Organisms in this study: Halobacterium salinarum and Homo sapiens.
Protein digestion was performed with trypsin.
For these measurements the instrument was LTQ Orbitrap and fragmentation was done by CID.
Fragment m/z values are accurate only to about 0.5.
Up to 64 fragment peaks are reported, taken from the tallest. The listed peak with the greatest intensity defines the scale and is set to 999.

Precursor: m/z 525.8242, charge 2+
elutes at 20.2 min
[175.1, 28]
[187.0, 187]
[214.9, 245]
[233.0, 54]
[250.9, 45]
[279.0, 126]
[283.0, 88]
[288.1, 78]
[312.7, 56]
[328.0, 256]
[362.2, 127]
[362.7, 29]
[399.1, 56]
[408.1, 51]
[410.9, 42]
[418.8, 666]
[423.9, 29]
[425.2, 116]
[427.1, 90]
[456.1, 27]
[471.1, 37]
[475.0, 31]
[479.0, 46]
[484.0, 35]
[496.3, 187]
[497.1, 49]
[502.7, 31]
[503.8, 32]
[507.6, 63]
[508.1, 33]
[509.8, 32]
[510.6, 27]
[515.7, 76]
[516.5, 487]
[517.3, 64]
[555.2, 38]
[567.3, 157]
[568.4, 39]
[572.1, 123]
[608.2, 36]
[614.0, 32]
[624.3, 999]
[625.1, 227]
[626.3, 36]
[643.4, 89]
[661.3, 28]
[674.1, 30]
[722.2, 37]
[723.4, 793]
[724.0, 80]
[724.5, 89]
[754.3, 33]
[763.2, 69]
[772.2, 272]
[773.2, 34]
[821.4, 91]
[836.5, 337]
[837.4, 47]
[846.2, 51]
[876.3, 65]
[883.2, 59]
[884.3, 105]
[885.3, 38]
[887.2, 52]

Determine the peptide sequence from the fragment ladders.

Charge 2+ and m/z 525.8242 put the neutral mass of the precursor at 1049.634 Da.

Reading from the C-terminal end, the y series starts at water plus a proton (19.018):
y1 175.1: +156.1 = R
y2 288.1: +113.0 = L/I
y3 425.2: +137.1 = H
y4 496.3: +71.1 = A
y5 567.3: +71.0 = A
y6 624.3: +57.0 = G
y7 723.4: +99.1 = V
y8 836.5: +113.1 = L/I
Remainder from the last y ion to MH+: 214.1 = a mass that would fit D + V, or L/I + T

The b ladder begins at 1.007 (a proton) and is read from the N-terminus:
b 328.0: +327.0 = residues not identified by this step
b 555.2: +227.2 = a mass that would fit A + R, or K/Q + V, or L/I + N

These singly charged ions give only part of the sequence: <214.1>LVGAAHLR. Read L as L or I.

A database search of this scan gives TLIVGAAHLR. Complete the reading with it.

214.1: TL, 214.132 by calculation
Its calculated mass is 1049.635 Da, and the precursor gives 1049.634.

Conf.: almost certain
Peak assignments: y6 = 624.3, y7 = 723.4, y8++ = 418.8, p-H2O++ = 516.5, y8 = 836.5, b3 = 328.0, y6 M+1 = 625.1, y4 = 496.3, a2 = 187.0, y5 = 567.3, y7++ = 362.2, y3 = 425.2, y2 = 288.1, y4 M+1 = 497.1, y8 M+1 = 837.4, y5 M+1 = 568.4, b6 = 555.2, y1 = 175.1